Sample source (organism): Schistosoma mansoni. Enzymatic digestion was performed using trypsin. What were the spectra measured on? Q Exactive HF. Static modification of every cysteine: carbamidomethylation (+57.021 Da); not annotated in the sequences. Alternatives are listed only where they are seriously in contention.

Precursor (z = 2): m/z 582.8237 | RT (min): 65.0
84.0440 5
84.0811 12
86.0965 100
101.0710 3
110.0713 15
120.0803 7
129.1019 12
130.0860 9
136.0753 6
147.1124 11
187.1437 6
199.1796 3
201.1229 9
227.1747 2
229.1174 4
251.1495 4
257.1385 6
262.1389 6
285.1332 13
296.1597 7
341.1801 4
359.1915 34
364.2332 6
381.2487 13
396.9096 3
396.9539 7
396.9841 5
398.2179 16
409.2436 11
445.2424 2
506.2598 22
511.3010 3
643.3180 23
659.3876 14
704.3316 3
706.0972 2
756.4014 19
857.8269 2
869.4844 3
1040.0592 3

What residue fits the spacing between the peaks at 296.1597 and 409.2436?
With a residue mass of 113.0841, leucine or isoleucine (L/I) matches the gap of 113.0839.

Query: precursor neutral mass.
Taking the proton mass 1.00728 off the m/z and then multiplying by 2 gives 1163.633 Da.

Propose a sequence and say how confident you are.
(pyro)-QALLIHFPDK - 99%

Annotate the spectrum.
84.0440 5 a1
84.0811 12 Imm-K-NH3
86.0965 100 Imm-L/I
101.0710 3 Imm-Q
110.0713 15 Imm-H
120.0803 7 Imm-F
129.1019 12 y1-H2O
130.0860 9 y1-NH3
136.0753 6 ?
147.1124 11 y1
187.1437 6 ?
199.1796 3 internal LL-CO
201.1229 9 ?
227.1747 2 internal LL
229.1174 4 ?
251.1495 4 internal IH
257.1385 6 internal HF-CO
262.1389 6 y2
285.1332 13 internal HF
296.1597 7 b3
341.1801 4 y3-H2O
359.1915 34 y3
364.2332 6 internal LIH
381.2487 13 a4
396.9096 3 ?
396.9539 7 ?
396.9841 5 ?
398.2179 16 internal IHF
409.2436 11 b4
445.2424 2 ?
506.2598 22 y4
511.3010 3 internal LIHF
643.3180 23 y5
659.3876 14 b6
704.3316 3 ?
706.0972 2 ?
756.4014 19 y6
857.8269 2 ?
869.4844 3 y7
1040.0592 3 ?

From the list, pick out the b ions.
b3, b4 and b6.